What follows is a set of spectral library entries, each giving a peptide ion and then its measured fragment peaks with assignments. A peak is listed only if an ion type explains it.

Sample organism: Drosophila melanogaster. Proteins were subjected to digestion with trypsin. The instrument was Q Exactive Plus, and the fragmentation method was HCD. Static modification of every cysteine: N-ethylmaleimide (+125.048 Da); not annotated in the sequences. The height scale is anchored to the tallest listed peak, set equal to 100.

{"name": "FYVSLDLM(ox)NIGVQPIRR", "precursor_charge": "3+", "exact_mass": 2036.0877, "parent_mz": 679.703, "ms2": [[173.129,6,"int. SL-CO"],[175.119,20,"y1"],[187.108,9,"int. VS"],[201.124,7,"int. SL"],[226.119,5,"int. QP"],[228.135,4,"int. NI"],[229.119,5,"int. LD"],[283.144,94,"a2"],[311.139,57,"b2"],[410.207,5,"b3"],[526.818,3,"y9 2+"],[624.881,21,"y11-CH4SO 2+"],[656.881,25,"y11 2+"],[682.393,9,"y12-CH4SO 2+"],[714.394,23,"y12 2+"],[738.937,12,"y13-CH4SO 2+"],[770.937,15,"y13 2+"],[771.435,18,"y13 2+ M+1"],[782.453,55,"y14-CH4SO 2+"],[805.447,5,"y14-H2O 2+"],[814.452,94,"y14 2+"],[831.987,65,"y15-CH4SO 2+"],[854.982,4,"y15-H2O 2+"],[863.986,100,"y15 2+"],[913.516,10,"y16-CH4SO 2+"],[945.519,9,"y16 2+"]]}
Probability correct: 99%

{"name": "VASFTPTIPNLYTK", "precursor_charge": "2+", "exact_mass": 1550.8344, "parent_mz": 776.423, "ms2": [[120.081,15,"imm F"],[129.102,9,"y1-H2O"],[136.076,6,"imm Y"],[143.118,9,"a2"],[147.113,5,"y1"],[159.077,3,"int. AS"],[171.113,19,"b2"],[199.108,5,"int. TP"],[207.113,6,"int. SF-CO"],[212.103,6,"int. PN"],[221.129,3,"int. FT-CO"],[235.108,10,"int. SF"],[240.135,15,"b3-H2O"],[248.160,5,"y2"],[249.123,7,"int. FT"],[258.145,14,"b3"],[318.145,9,"int. SFT-H2O"],[336.155,8,"int. SFT"],[387.202,6,"b4-H2O"],[407.193,6,"int. ASFT"],[411.224,4,"y3"],[488.251,21,"b5-H2O"],[506.263,8,"b5"],[523.797,15,"y9 2+"],[565.316,5,"y10-H2O 2+"],[574.322,6,"y10 2+"],[636.371,3,"int. PTIPNL"],[682.368,5,"y12-H2O 2+"],[717.396,4,"y6-H2O"],[735.404,56,"y6"],[799.434,5,"b8-H2O"],[848.488,6,"y7"],[949.536,5,"y8"],[1028.574,3,"y9-H2O"],[1046.588,100,"y9"],[1147.634,19,"y10"],[1294.702,4,"y11"],[1381.738,6,"y12"]]}
Probability correct: 99%